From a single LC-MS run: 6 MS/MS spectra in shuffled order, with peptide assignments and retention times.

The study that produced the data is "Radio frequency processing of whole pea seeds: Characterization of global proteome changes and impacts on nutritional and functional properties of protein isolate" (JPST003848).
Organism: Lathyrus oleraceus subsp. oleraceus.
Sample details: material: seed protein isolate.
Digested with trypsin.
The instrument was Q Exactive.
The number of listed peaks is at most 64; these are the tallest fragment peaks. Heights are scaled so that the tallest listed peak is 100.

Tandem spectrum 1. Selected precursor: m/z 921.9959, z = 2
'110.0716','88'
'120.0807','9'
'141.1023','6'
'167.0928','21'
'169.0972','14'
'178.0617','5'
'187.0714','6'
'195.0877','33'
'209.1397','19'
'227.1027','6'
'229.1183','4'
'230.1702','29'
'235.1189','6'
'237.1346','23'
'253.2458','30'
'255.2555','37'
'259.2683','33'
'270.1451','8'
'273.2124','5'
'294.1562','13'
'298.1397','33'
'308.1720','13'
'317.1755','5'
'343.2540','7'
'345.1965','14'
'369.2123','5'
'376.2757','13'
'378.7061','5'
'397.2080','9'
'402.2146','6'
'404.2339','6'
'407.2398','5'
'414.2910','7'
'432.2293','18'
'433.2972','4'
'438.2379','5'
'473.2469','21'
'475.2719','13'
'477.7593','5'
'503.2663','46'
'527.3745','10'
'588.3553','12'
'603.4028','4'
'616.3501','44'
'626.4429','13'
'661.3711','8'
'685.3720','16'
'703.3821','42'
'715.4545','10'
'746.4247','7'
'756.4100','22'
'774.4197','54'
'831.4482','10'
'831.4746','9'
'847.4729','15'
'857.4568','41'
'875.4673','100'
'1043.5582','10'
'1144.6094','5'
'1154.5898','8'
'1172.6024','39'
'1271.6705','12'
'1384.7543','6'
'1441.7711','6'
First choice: [TMT6plex]-DSAISATPAEVLGHVF
Est. probability: 99%
Assignments:
'110.0716','88' = imm H
'120.0807','9' = imm F
'141.1023','6' = internal PA-CO
'167.0928','21' = internal GH-CO
'169.0972','14' = internal PA
'178.0617','5' = unknown
'187.0714','6' = unknown
'195.0877','33' = internal GH
'209.1397','19' = internal HV-CO
'227.1027','6' = unknown
'229.1183','4' = internal EV
'230.1702','29' = whole tag
'235.1189','6' = unknown
'237.1346','23' = internal HV
'253.2458','30' = unknown
'255.2555','37' = unknown
'259.2683','33' = unknown
'270.1451','8' = internal ATP
'273.2124','5' = unknown
'294.1562','13' = internal GHV
'298.1397','33' = internal PAE
'308.1720','13' = internal LGH
'317.1755','5' = unknown
'343.2540','7' = unknown
'345.1965','14' = b1
'369.2123','5' = unknown
'376.2757','13' = unknown
'378.7061','5' = unknown
'397.2080','9' = internal PAEV
'402.2146','6' = y3
'404.2339','6' = a2
'407.2398','5' = internal VLGH
'414.2910','7' = unknown
'432.2293','18' = b2
'433.2972','4' = unknown
'438.2379','5' = unknown
'473.2469','21' = unknown
'475.2719','13' = a3
'477.7593','5' = unknown
'503.2663','46' = b3
'527.3745','10' = unknown
'588.3553','12' = a4
'603.4028','4' = unknown
'616.3501','44' = b4
'626.4429','13' = unknown
'661.3711','8' = unknown
'685.3720','16' = b5-H2O
'703.3821','42' = b5
'715.4545','10' = unknown
'746.4247','7' = a6
'756.4100','22' = b6-H2O
'774.4197','54' = b6
'831.4482','10' = unknown
'831.4746','9' = unknown
'847.4729','15' = a7
'857.4568','41' = b7-H2O
'875.4673','100' = b7
'1043.5582','10' = b9
'1144.6094','5' = a10
'1154.5898','8' = b10-H2O
'1172.6024','39' = b10
'1271.6705','12' = b11
'1384.7543','6' = b12
'1441.7711','6' = b13
Eluted at 77.8 min

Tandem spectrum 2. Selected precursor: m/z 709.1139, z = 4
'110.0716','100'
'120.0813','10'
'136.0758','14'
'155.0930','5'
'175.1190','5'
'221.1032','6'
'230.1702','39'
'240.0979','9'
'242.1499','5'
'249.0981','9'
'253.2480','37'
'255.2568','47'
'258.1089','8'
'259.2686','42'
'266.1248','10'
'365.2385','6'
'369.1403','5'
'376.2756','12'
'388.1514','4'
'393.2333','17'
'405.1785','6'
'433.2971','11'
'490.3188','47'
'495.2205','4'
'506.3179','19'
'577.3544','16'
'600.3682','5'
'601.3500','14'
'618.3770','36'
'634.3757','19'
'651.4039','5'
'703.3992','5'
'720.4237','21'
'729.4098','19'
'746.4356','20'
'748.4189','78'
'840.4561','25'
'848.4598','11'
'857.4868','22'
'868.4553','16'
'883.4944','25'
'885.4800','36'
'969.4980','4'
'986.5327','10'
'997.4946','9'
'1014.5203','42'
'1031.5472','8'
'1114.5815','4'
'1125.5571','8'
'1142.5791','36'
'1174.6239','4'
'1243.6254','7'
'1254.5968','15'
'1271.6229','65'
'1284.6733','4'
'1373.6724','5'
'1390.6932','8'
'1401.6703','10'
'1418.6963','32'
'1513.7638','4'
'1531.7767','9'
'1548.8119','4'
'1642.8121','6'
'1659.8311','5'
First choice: [TMT6plex]-YLAGNHEQEFLQYQHQQGGK[TMT6plex]
Est. probability: 99%
Assignments:
'110.0716','100' = imm H
'120.0813','10' = imm F
'136.0758','14' = imm Y
'155.0930','5' = unknown
'175.1190','5' = unknown
'221.1032','6' = unknown
'230.1702','39' = whole tag
'240.0979','9' = internal EQ-H2O
'242.1499','5' = internal LQ
'249.0981','9' = unknown
'253.2480','37' = unknown
'255.2568','47' = unknown
'258.1089','8' = internal EQ
'259.2686','42' = unknown
'266.1248','10' = internal QH
'365.2385','6' = a1
'369.1403','5' = unknown
'376.2756','12' = y1
'388.1514','4' = unknown
'393.2333','17' = b1
'405.1785','6' = internal QEF
'433.2971','11' = y2
'490.3188','47' = y3
'495.2205','4' = unknown
'506.3179','19' = b2
'577.3544','16' = b3
'600.3682','5' = y4-H2O
'601.3500','14' = y4-NH3
'618.3770','36' = y4
'634.3757','19' = b4
'651.4039','5' = unknown
'703.3992','5' = unknown
'720.4237','21' = a5
'729.4098','19' = y5-NH3
'746.4356','20' = y5
'748.4189','78' = b5
'840.4561','25' = unknown
'848.4598','11' = unknown
'857.4868','22' = a6
'868.4553','16' = b6-NH3
'883.4944','25' = y6
'885.4800','36' = b6
'969.4980','4' = unknown
'986.5327','10' = unknown
'997.4946','9' = b7-NH3
'1014.5203','42' = b7
'1031.5472','8' = unknown
'1114.5815','4' = a8
'1125.5571','8' = b8-NH3
'1142.5791','36' = b8
'1174.6239','4' = y8
'1243.6254','7' = a9
'1254.5968','15' = b9-NH3
'1271.6229','65' = b9
'1284.6733','4' = unknown
'1373.6724','5' = unknown
'1390.6932','8' = a10
'1401.6703','10' = b10-NH3
'1418.6963','32' = b10
'1513.7638','4' = b11-H2O
'1531.7767','9' = b11
'1548.8119','4' = unknown
'1642.8121','6' = b12-NH3
'1659.8311','5' = b12
Eluted at 42.6 min

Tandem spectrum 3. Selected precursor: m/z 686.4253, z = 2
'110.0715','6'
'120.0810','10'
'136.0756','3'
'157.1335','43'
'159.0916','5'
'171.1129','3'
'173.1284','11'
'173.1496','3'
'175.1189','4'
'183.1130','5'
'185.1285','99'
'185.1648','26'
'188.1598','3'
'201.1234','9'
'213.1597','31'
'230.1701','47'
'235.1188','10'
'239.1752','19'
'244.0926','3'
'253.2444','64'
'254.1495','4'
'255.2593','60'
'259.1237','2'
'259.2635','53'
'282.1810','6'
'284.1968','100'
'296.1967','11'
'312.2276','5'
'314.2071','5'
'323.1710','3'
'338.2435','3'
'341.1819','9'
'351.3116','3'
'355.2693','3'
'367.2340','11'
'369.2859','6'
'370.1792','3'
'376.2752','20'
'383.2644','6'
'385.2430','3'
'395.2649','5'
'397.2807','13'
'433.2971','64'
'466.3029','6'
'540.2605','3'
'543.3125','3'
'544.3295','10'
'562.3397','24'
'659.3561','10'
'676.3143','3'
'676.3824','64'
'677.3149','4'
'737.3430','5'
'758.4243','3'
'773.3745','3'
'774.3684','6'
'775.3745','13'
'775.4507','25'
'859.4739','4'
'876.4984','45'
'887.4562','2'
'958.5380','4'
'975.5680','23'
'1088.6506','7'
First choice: AIVIVTVNEGK[TMT6plex]
Est. probability: 99%
Assignments:
'110.0715','6' = unknown
'120.0810','10' = unknown
'136.0756','3' = unknown
'157.1335','43' = a2
'159.0916','5' = unknown
'171.1129','3' = unknown
'173.1284','11' = internal VT-CO
'173.1496','3' = unknown
'175.1189','4' = unknown
'183.1130','5' = internal VT-H2O
'185.1285','99' = b2
'185.1648','26' = internal IV-CO
'188.1598','3' = unknown
'201.1234','9' = internal VT
'213.1597','31' = internal IV
'230.1701','47' = whole tag
'235.1188','10' = unknown
'239.1752','19' = unknown
'244.0926','3' = internal NE
'253.2444','64' = unknown
'254.1495','4' = unknown
'255.2593','60' = unknown
'259.1237','2' = unknown
'259.2635','53' = unknown
'282.1810','6' = unknown
'284.1968','100' = b3
'296.1967','11' = internal IVT-H2O
'312.2276','5' = internal VIV
'314.2071','5' = internal IVT
'323.1710','3' = unknown
'338.2435','3' = unknown
'341.1819','9' = unknown
'351.3116','3' = unknown
'355.2693','3' = unknown
'367.2340','11' = unknown
'369.2859','6' = a4
'370.1792','3' = unknown
'376.2752','20' = y1
'383.2644','6' = unknown
'385.2430','3' = unknown
'395.2649','5' = unknown
'397.2807','13' = b4
'433.2971','64' = y2
'466.3029','6' = unknown
'540.2605','3' = unknown
'543.3125','3' = unknown
'544.3295','10' = y3-H2O
'562.3397','24' = y3
'659.3561','10' = y4-NH3
'676.3143','3' = unknown
'676.3824','64' = y4
'677.3149','4' = unknown
'737.3430','5' = unknown
'758.4243','3' = y5-NH3
'773.3745','3' = unknown
'774.3684','6' = unknown
'775.3745','13' = unknown
'775.4507','25' = y5
'859.4739','4' = y6-NH3
'876.4984','45' = y6
'887.4562','2' = unknown
'958.5380','4' = y7-NH3
'975.5680','23' = y7
'1088.6506','7' = y8
Eluted at 48.8 min

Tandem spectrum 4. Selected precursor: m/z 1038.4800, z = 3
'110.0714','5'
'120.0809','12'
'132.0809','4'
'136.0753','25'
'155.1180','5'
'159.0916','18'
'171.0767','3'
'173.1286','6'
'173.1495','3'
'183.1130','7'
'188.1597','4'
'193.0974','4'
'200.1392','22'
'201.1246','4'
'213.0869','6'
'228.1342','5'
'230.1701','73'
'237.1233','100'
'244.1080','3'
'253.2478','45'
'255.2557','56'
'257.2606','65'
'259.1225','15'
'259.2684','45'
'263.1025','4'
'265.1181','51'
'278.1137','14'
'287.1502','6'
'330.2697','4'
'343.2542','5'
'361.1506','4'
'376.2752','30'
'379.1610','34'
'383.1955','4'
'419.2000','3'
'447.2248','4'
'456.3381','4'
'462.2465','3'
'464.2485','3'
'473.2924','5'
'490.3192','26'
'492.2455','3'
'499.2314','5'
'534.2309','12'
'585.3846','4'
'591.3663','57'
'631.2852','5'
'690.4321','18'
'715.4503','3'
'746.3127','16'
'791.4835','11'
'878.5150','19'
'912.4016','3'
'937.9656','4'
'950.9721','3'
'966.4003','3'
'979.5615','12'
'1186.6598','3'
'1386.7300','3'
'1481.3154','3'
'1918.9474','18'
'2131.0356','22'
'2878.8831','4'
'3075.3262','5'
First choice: TYNIFDNDPDFRDDYGWTSTVTNK[TMT6plex]
Est. probability: 99%
Assignments:
'110.0714','5' = unknown
'120.0809','12' = imm F
'132.0809','4' = unknown
'136.0753','25' = imm Y
'155.1180','5' = unknown
'159.0916','18' = imm W
'171.0767','3' = unknown
'173.1286','6' = internal TV-CO
'173.1495','3' = unknown
'183.1130','7' = internal TV-H2O
'188.1597','4' = unknown
'193.0974','4' = unknown
'200.1392','22' = internal NI-CO
'201.1246','4' = internal TV
'213.0869','6' = internal DP
'228.1342','5' = internal NI
'230.1701','73' = whole tag
'237.1233','100' = a2
'244.1080','3' = internal GW
'253.2478','45' = unknown
'255.2557','56' = unknown
'257.2606','65' = unknown
'259.1225','15' = unknown
'259.2684','45' = unknown
'263.1025','4' = internal FD
'265.1181','51' = b2
'278.1137','14' = internal YN
'287.1502','6' = unknown
'330.2697','4' = unknown
'343.2542','5' = unknown
'361.1506','4' = b3-H2O
'376.2752','30' = y1
'379.1610','34' = b3
'383.1955','4' = unknown
'419.2000','3' = unknown
'447.2248','4' = unknown
'456.3381','4' = unknown
'462.2465','3' = unknown
'464.2485','3' = a4
'473.2924','5' = y2-NH3
'490.3192','26' = y2
'492.2455','3' = b4
'499.2314','5' = unknown
'534.2309','12' = internal DFRD
'585.3846','4' = unknown
'591.3663','57' = y3
'631.2852','5' = internal PDFRD
'690.4321','18' = y4
'715.4503','3' = unknown
'746.3127','16' = internal PDFRDD
'791.4835','11' = y5
'878.5150','19' = y6
'912.4016','3' = unknown
'937.9656','4' = unknown
'950.9721','3' = y14-H2O++
'966.4003','3' = unknown
'979.5615','12' = y7
'1186.6598','3' = unknown
'1386.7300','3' = unknown
'1481.3154','3' = unknown
'1918.9474','18' = y14
'2131.0356','22' = y16
'2878.8831','4' = unknown
'3075.3262','5' = unknown
Eluted at 69.8 min

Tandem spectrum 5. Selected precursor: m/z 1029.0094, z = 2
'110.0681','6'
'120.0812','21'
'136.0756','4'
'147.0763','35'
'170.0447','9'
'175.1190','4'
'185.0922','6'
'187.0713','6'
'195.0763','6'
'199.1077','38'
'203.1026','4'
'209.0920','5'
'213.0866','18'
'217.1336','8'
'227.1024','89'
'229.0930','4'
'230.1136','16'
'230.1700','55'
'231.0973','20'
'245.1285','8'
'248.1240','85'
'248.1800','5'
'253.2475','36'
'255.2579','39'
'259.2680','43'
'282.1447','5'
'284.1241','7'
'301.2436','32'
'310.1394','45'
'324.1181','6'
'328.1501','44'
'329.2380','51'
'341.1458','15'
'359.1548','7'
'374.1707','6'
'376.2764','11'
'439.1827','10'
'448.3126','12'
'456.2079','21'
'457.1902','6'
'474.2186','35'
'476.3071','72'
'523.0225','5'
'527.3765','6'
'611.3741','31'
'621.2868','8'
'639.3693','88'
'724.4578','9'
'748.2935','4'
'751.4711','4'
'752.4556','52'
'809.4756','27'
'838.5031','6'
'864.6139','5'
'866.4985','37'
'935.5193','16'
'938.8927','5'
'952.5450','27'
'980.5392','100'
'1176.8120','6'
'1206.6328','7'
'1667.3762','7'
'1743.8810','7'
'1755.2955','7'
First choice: [TMT6plex]-VFYLGGNPETEFPETQ
Est. probability: 99%
Assignments:
'110.0681','6' = unknown
'120.0812','21' = imm F
'136.0756','4' = imm Y
'147.0763','35' = y1
'170.0447','9' = unknown
'175.1190','4' = unknown
'185.0922','6' = unknown
'187.0713','6' = unknown
'195.0763','6' = unknown
'199.1077','38' = internal PE-CO
'203.1026','4' = unknown
'209.0920','5' = internal PE-H2O
'213.0866','18' = unknown
'217.1336','8' = internal FP-CO
'227.1024','89' = internal PE
'229.0930','4' = internal GGN
'230.1136','16' = y2-H2O
'230.1700','55' = whole tag
'231.0973','20' = y2-NH3
'245.1285','8' = internal FP
'248.1240','85' = y2
'248.1800','5' = unknown
'253.2475','36' = unknown
'255.2579','39' = unknown
'259.2680','43' = unknown
'282.1447','5' = unknown
'284.1241','7' = unknown
'301.2436','32' = a1
'310.1394','45' = internal PET-H2O
'324.1181','6' = unknown
'328.1501','44' = internal PET
'329.2380','51' = b1
'341.1458','15' = internal NPE
'359.1548','7' = y3-H2O
'374.1707','6' = internal EFP
'376.2764','11' = unknown
'439.1827','10' = unknown
'448.3126','12' = a2
'456.2079','21' = y4-H2O
'457.1902','6' = y4-NH3
'474.2186','35' = y4
'476.3071','72' = b2
'523.0225','5' = unknown
'527.3765','6' = unknown
'611.3741','31' = a3
'621.2868','8' = y5
'639.3693','88' = b3
'724.4578','9' = a4
'748.2935','4' = unknown
'751.4711','4' = unknown
'752.4556','52' = b4
'809.4756','27' = b5
'838.5031','6' = a6
'864.6139','5' = unknown
'866.4985','37' = b6
'935.5193','16' = unknown
'938.8927','5' = unknown
'952.5450','27' = a7
'980.5392','100' = b7
'1176.8120','6' = unknown
'1206.6328','7' = b9
'1667.3762','7' = unknown
'1743.8810','7' = unknown
'1755.2955','7' = unknown
Eluted at 80.4 min

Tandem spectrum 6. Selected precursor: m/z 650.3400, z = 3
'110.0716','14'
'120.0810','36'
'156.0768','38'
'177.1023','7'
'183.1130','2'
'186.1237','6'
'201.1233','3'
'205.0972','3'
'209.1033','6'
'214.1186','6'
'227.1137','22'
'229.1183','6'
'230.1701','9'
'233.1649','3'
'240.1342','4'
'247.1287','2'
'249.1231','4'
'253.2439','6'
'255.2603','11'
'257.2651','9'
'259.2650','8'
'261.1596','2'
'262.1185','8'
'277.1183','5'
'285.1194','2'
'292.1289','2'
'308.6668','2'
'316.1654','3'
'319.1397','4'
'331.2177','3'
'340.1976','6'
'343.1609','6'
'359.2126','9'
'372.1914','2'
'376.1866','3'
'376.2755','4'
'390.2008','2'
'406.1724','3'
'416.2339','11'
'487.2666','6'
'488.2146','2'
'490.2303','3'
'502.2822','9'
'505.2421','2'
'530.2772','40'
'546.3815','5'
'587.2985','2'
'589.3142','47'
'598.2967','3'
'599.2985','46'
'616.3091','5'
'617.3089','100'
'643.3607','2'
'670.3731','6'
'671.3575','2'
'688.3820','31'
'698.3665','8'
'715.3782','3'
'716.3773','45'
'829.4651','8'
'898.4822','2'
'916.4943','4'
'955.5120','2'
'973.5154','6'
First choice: [TMT6plex]-EGNSVLSGFNVEFLAH
Est. probability: 99%
Assignments:
'110.0716','14' = imm H
'120.0810','36' = imm F
'156.0768','38' = y1
'177.1023','7' = internal GF-CO
'183.1130','2' = internal LS-H2O
'186.1237','6' = internal NV-CO
'201.1233','3' = internal LS
'205.0972','3' = internal GF
'209.1033','6' = y2-H2O
'214.1186','6' = internal NV
'227.1137','22' = y2
'229.1183','6' = internal VE
'230.1701','9' = whole tag
'233.1649','3' = internal FL-CO
'240.1342','4' = unknown
'247.1287','2' = unknown
'249.1231','4' = internal EF-CO
'253.2439','6' = unknown
'255.2603','11' = unknown
'257.2651','9' = unknown
'259.2650','8' = unknown
'261.1596','2' = internal FL
'262.1185','8' = internal FN
'277.1183','5' = internal EF
'285.1194','2' = unknown
'292.1289','2' = internal SGF
'308.6668','2' = unknown
'316.1654','3' = unknown
'319.1397','4' = internal GFN
'331.2177','3' = a1
'340.1976','6' = y3
'343.1609','6' = internal NVE
'359.2126','9' = b1
'372.1914','2' = internal EFL-H2O
'376.1866','3' = internal VEF
'376.2755','4' = unknown
'390.2008','2' = internal EFL
'406.1724','3' = internal SGFN
'416.2339','11' = b2
'487.2666','6' = y4
'488.2146','2' = unknown
'490.2303','3' = internal FNVE
'502.2822','9' = a3
'505.2421','2' = unknown
'530.2772','40' = b3
'546.3815','5' = unknown
'587.2985','2' = unknown
'589.3142','47' = a4
'598.2967','3' = y5-H2O
'599.2985','46' = b4-H2O
'616.3091','5' = y5
'617.3089','100' = b4
'643.3607','2' = unknown
'670.3731','6' = unknown
'671.3575','2' = unknown
'688.3820','31' = a5
'698.3665','8' = b5-H2O
'715.3782','3' = y6
'716.3773','45' = b5
'829.4651','8' = b6
'898.4822','2' = b7-H2O
'916.4943','4' = b7
'955.5120','2' = b8-H2O
'973.5154','6' = b8
Eluted at 77.5 min